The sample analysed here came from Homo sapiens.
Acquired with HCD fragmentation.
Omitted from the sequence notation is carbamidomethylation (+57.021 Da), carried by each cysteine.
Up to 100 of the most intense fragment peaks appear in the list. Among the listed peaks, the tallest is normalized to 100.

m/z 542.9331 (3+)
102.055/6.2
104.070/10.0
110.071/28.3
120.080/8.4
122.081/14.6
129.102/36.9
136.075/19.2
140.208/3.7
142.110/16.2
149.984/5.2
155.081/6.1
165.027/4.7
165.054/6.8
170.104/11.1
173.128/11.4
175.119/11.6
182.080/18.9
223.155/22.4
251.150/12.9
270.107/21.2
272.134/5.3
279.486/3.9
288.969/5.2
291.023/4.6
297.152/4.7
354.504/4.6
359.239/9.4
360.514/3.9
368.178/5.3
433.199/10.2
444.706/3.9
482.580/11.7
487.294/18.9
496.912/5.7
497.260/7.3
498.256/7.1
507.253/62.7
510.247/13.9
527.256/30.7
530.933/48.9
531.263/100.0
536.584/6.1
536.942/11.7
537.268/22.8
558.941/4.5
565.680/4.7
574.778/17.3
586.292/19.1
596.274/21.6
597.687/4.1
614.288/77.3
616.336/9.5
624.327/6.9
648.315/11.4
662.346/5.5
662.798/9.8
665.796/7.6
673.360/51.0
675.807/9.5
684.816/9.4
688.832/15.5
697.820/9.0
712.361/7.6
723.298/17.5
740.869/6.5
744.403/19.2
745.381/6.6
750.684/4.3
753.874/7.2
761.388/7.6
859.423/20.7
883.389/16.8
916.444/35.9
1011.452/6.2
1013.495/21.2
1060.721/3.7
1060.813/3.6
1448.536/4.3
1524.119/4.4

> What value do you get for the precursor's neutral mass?
Taking the proton mass 1.00728 off the m/z and then multiplying by 3 gives 1625.777 Da.

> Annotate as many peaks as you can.
175.119,y1+ +R
359.239,y3+ +AI
487.294,y4+ +Q
616.336,y5+ +E
673.360,y6+ +G
744.403,y7+ +A
859.423,y8+ +D
916.444,y9+ +G
1013.495,y10+ +P
507.253,y10++
586.292,y12++ +AS
272.134,b2+ +RD
527.256,b5+ +PSA
614.288,b6+ +S
883.389,b9+ +PGD
1011.452,b11+ +AG
596.274,b6-H2O+
270.107,int PGD
102.055,immonium E

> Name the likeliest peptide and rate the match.
RDPSASPGDAGEQAIR
Reliability: confident, 99%
Next best: none in contention

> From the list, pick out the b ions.
b2, b5, b6, b9 and b11.

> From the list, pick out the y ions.
y1, y3, y4, y5, y6, y7, y8, y9, y10 and y12.